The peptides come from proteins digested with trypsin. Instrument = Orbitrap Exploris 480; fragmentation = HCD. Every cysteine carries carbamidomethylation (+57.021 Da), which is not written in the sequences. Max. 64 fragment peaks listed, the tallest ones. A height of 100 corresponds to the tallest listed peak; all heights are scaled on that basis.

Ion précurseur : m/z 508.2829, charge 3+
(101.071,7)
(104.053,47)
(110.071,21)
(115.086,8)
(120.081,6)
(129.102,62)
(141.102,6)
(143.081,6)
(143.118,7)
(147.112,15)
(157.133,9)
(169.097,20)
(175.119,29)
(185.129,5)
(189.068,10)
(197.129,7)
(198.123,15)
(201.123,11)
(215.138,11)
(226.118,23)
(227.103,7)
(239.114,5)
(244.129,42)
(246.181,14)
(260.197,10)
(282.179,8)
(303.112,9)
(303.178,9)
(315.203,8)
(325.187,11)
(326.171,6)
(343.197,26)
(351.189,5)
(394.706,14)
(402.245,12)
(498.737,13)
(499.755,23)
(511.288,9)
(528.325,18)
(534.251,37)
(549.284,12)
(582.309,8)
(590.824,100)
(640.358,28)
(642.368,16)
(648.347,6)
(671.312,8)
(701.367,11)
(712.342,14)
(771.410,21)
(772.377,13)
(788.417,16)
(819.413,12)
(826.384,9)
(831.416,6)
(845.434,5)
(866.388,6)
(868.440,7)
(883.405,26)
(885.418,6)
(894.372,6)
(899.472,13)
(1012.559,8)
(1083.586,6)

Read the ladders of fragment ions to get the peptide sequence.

For the precursor at m/z 508.2829 in charge state 3+, the neutral mass is 1521.827 Da.

Reading from the C-terminal end, the y series starts at water plus a proton (19.018):
y1 175.119: +156.101 = R
y? 528.325: +353.206 = an open gap
y? 642.368: +114.043 = N
y? 771.410: +129.042 = E
y? 899.472: +128.062 = Q
y? 1012.559: +113.087 = L/I
y? 1083.586: +71.027 = A
Step from the final y ion to the whole peptide (MH+): 439.25 = an open gap

b series, N-terminal residue first, counted from a proton (1.007):
b2 244.129: +243.122 = a gap that could be D + K, or R + S
b3 343.197: +99.068 = V
b5 511.288: +168.091 = a gap that could be A + P

b 343.197 plus y 1083.586 differs from the neutral mass plus two protons by 97.06 = P

Combined: (243.122 Da)VPALQEN(353.206 Da)R. These steps give only the mass of each gap. I and L are not distinguished.

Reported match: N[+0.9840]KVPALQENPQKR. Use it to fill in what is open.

N[+0.9840]K accounts for the 243.122 gap (calc. 243.122).
PQK accounts for the 353.206 gap (calc. 353.206).
Calculated mass 1521.826 Da; observed 1521.827 Da.

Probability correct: 0.99
Assignments: [(101.071, "Q immonium"), (175.119, "y1"), (226.118, "b2-H2O"), (227.103, "b2-NH3"), (244.129, "b2"), (282.179, "int(PAL)"), (315.203, "a3"), (325.187, "b3-H2O"), (326.171, "b3-NH3"), (343.197, "b3"), (511.288, "b5"), (528.325, "y4"), (582.309, "y10-NH3++"), (590.824, "y10++"), (640.358, "y11++"), (642.368, "y5"), (771.410, "y6"), (899.472, "y7"), (1012.559, "y8"), (1083.586, "y9")]